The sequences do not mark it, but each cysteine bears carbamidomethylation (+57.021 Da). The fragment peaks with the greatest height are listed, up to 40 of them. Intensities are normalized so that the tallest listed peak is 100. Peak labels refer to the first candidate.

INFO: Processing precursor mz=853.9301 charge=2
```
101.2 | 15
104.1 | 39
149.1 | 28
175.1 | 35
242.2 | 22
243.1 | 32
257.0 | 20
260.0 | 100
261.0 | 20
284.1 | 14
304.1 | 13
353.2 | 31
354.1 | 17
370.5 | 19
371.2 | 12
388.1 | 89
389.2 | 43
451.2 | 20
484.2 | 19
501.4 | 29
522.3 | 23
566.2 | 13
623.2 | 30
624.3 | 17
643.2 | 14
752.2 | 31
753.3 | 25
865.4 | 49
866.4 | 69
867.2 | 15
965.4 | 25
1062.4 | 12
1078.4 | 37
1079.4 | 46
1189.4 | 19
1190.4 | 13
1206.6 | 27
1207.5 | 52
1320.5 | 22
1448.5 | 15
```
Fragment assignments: [(175.1, "y1"), (304.1, "y2"), (451.2, "y3"), (522.3, "y4"), (623.2, "y5"), (752.2, "y6"), (865.4, "y7"), (1078.4, "y9"), (1206.6, "y10"), (260.0, "b2"), (388.1, "b3"), (501.4, "b4"), (1189.4, "y10-NH3"), (242.2, "b2-H2O"), (243.1, "b2-NH3"), (371.2, "b3-NH3"), (484.2, "b4-NH3"), (1190.4, "y10-NH3 isotope")]
Proposed peptide: MQQLQNVIETAFER
How sure: 0.99
Calculated monoisotopic mass: 1705.8458 Da
Precursor error: -0.1 ppm
Share of listed intensity explained: 51%
Backbone bonds with an ion: 11 of 13
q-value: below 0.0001

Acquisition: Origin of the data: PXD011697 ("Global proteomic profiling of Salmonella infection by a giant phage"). In terms of species, the sample is from Salmonella phage SPN3US. Conditions of this sample: material: cells; medium: M9CA medium with glucose. Digestion of the proteins employed trypsin. The peptides were measured on Orbitrap Fusion Lumos. Fragment masses are of low resolution, good to about 0.5 m/z.